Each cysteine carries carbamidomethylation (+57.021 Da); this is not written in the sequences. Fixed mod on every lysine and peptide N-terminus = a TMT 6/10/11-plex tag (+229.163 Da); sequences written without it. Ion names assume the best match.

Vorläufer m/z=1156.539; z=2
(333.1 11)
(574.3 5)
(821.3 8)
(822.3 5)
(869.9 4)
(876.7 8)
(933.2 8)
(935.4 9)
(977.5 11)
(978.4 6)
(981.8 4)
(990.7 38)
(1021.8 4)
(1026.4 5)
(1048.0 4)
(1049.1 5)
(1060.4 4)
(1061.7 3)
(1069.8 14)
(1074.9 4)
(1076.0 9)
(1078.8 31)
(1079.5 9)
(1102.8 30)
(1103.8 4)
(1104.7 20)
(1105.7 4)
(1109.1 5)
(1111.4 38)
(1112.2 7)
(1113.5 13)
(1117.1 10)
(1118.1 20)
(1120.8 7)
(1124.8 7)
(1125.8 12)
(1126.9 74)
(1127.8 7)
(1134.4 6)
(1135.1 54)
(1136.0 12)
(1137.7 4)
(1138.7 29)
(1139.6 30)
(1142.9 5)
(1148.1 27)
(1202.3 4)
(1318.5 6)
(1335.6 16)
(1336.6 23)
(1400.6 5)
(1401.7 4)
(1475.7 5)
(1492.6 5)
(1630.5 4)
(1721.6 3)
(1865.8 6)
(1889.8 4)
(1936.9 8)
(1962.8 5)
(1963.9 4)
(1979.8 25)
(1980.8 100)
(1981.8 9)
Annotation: 333.1 [y3 +ASR] | 1335.6 [y11] | 869.9 [y14++ +SCR] | 574.3 [b4] | 977.5 [b7 +SCR] | 1979.8 [b15] | 990.7 [b15++] | 1069.8 [b17++ +AS] | 1060.4 [y9-H2O] | 1318.5 [y11-NH3] | 1962.8 [b15-NH3] | 978.4 [b7 M+1] | 1963.9 [b15-NH3 M+1]
Sequences that fit:
1. ATATSCRPCPCPYIDASR (99%)
Elemental formula: C92[13C]4H155N28[15N]O31S3; Theoretical neutral mass: 2311.0710 Da; Cleavages seen: 4 of 17; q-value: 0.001; Taxon: Homo sapiens; Measured neutral mass: 2311.063 Da; Stretches of unproven order: A1-T4, S5-R7, P8-D15, A16-S17

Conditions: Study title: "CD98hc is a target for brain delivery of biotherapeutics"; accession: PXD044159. Sample organism: Homo sapiens. Enzyme used for proteolysis: trypsin. Mass spectrometer: Orbitrap Fusion. Fragmentation method: CID. Fragments were measured at unit resolution, so match them within 0.5 m/z.